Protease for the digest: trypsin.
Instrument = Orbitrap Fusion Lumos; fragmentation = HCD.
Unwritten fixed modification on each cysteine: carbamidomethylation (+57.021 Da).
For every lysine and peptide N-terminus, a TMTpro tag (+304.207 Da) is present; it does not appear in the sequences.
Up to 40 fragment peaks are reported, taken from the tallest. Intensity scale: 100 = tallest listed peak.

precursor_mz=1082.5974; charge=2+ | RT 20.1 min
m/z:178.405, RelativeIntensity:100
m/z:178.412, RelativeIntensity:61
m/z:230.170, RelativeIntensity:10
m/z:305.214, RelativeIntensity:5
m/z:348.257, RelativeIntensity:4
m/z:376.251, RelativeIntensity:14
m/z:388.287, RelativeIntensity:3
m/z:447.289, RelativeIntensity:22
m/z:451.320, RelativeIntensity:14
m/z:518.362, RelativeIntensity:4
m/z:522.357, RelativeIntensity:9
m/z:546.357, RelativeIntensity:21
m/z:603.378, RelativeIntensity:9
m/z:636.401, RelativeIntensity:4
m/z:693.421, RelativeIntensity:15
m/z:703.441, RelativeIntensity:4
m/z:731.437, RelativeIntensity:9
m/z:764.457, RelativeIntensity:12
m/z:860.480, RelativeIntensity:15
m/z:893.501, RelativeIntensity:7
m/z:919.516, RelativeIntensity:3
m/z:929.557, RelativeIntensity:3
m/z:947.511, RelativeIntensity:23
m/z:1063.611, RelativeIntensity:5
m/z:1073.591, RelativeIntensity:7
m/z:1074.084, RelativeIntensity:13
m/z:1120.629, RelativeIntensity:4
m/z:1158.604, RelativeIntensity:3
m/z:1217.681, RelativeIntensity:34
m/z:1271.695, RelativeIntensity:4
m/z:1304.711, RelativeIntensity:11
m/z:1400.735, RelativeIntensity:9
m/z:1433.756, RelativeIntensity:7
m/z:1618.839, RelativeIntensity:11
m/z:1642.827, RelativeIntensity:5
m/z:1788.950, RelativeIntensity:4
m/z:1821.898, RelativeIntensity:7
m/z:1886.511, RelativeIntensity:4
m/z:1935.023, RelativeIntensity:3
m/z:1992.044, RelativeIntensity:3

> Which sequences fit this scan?
AAVGQESPGGLEAGNAK
Assignment confidence: 99%
Not ruled out: -

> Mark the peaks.
cleaved tag = 305.214 | a1 = 348.257 | b1 = 376.251 | b2 = 447.289 | y1 = 451.320 | a3 = 518.362 | y2 = 522.357 | b3 = 546.357 | b4 = 603.378 | y3 = 636.401 | y4 = 693.421 | a5 = 703.441 | b5 = 731.437 | y5 = 764.457 | b6 = 860.480 | y6 = 893.501 | a7 = 919.516 | b7 = 947.511 | y8 = 1063.611 | parent-H2O++ = 1073.591 | parent-NH3++ = 1074.084 | y9 = 1120.629 | b10 = 1158.604 | y10 = 1217.681 | b11 = 1271.695 | y11 = 1304.711 | b12 = 1400.735 | y12 = 1433.756 | y14 = 1618.839 | b15 = 1642.827 | y16 = 1788.950

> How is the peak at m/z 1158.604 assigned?
That's b10 at m/z 1158.604, in other words the first 10 residues (AAVGQESPGG), charge 1+.